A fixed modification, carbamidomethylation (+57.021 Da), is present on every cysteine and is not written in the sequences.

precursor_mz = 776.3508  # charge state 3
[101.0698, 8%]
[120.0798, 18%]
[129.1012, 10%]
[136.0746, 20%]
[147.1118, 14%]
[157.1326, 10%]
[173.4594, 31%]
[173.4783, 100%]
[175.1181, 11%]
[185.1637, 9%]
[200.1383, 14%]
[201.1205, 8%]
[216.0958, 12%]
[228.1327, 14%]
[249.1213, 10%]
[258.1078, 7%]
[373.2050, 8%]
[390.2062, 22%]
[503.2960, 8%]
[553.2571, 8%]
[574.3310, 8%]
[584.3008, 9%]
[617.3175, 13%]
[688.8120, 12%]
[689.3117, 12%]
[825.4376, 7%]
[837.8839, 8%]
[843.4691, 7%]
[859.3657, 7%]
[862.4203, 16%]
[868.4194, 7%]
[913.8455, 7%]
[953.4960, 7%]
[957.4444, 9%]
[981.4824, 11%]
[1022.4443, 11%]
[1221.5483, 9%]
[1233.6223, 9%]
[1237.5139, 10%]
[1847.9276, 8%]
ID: NLEQVYEDVSQCCQALSQR
Est. probability: 0.90
Mods: only the fixed ones | Elemental formula: C94H151N29O36S2 | Monoisotopic mass: 2326.0318 Da | Cleavages seen: 9 of 18 | Protein: Metaxin-2 (H4Q32_011827, A0ABQ8MM55) | Protein's organism: Labeo rohita | Observed mass: 2326.031 Da
Annotation: 101.0698 = imm(Q), 136.0746 = imm(Y), 175.1181 = y_1, 200.1383 = a_2, 228.1327 = b_2, 390.2062 = y_3, 503.2960 = y_4, 574.3310 = y_5, 584.3008 = b_5, 859.3657 = b_7-NH3, 862.4203 = y_7, 1022.4443 = y_8, 1237.5139 = y_10

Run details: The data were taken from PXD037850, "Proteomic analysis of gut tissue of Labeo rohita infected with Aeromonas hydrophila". Species of origin: Labeo rohita. Conditions of this sample: material: intestine tissue; treatment: vehicle (PBS injection); time: 48 hours post infection. Protein digestion was performed with trypsin. Which instrument and fragmentation? Orbitrap Fusion and HCD.